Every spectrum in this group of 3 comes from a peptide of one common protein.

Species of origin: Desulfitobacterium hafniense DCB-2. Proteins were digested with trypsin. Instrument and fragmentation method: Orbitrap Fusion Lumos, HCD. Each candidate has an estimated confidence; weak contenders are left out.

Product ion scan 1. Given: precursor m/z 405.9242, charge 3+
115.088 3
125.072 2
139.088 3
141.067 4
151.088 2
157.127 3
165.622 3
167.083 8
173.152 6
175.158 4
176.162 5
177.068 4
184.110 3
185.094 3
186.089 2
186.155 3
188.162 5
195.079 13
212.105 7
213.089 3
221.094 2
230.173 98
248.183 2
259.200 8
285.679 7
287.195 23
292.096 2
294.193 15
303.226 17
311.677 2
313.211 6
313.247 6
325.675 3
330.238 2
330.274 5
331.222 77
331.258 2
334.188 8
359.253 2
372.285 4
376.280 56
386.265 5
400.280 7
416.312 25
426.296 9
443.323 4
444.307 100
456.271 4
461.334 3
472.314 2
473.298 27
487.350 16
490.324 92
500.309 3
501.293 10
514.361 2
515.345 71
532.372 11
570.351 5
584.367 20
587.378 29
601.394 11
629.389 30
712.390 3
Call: [TMT6plex]-TLANPNK[TMT6plex]
Conf.: 99%
Close rivals: none close
Fragment annotation: 184.110 is NP-28 internal | 186.089 is AN internal | 212.105 is NP internal | 230.173 is tag ion | 285.679 is y3-17^2+ | 294.193 is y3^2+ | 303.226 is a1 | 331.222 is b1 | 359.253 is y1-17 | 376.280 is y1 | 416.312 is a2 | 426.296 is b2-18 | 444.307 is b2 | 472.314 is y2-18 | 473.298 is y2-17 | 487.350 is a3 | 490.324 is y2 | 515.345 is b3 | 570.351 is y3-17 | 587.378 is y3 | 601.394 is a4 | 629.389 is b4

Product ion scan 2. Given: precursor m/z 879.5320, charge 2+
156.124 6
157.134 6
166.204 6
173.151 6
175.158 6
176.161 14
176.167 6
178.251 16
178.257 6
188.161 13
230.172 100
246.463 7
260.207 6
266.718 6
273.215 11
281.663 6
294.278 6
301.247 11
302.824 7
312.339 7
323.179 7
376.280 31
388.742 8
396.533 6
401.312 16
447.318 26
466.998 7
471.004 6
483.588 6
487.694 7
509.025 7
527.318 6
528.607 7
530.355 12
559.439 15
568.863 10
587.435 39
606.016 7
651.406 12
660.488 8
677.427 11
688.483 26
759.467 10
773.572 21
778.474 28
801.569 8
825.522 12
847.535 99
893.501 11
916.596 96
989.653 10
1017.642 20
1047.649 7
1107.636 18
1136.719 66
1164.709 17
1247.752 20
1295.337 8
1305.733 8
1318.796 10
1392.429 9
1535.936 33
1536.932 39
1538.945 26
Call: [TMT6plex]-K[TMT6plex]TIDTFM[Oxidation]AK[TMT6plex]
Conf.: 99%
Close rivals: none close
Fragment annotation: 230.172 is tag ion | 376.280 is y1 | 447.318 is y2 | 530.355 is y3-64 | 559.439 is a1 | 587.435 is b1 | 660.488 is a2 | 677.427 is y4-64 | 688.483 is b2 | 773.572 is a3 | 778.474 is y5-64 | 801.569 is b3 | 847.535 is parent-64^2+ | 893.501 is y6-64 | 916.596 is b4 | 989.653 is a5 | 1017.642 is b5 | 1107.636 is y8-64 | 1136.719 is a6 | 1164.709 is b6 | 1247.752 is b7-64 | 1318.796 is b8-64

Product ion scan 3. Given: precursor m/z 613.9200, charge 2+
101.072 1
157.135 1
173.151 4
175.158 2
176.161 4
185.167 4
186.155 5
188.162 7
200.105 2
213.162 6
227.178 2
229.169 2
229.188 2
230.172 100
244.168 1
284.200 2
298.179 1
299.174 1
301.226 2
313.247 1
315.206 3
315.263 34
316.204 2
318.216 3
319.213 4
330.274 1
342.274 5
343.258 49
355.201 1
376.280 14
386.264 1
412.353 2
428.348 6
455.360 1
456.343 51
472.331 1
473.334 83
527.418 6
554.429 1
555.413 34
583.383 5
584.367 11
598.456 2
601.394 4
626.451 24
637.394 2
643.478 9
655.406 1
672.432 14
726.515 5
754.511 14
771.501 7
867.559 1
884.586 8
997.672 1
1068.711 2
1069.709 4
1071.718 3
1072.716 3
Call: [TMT6plex]-ILVAQPK[TMT6plex]
Conf.: 99%
Close rivals: none close
Fragment annotation: 101.072 is immonium Q | 185.167 is LV-28 internal | 200.105 is AQ internal | 213.162 is LV internal | 230.172 is tag ion | 284.200 is LVA internal | 299.174 is VAQ internal | 315.263 is a1 | 343.258 is b1 | 376.280 is y1 | 428.348 is a2 | 456.343 is b2 | 473.334 is y2 | 527.418 is a3 | 555.413 is b3 | 583.383 is y3-18 | 584.367 is y3-17 | 598.456 is a4 | 601.394 is y3 | 626.451 is b4 | 655.406 is y4-17 | 672.432 is y4 | 726.515 is a5 | 754.511 is b5 | 771.501 is y5 | 867.559 is y6-17 | 884.586 is y6

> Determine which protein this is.
Glycolate oxidase iron-sulfur subunit (Dhaf_4384, B8FVI7).

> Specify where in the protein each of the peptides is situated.
TLANPNK (109-115), ILVAQPK (163-169), KTIDTFMAK (230-238).

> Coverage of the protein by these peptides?
23 of 414 residues covered (6%).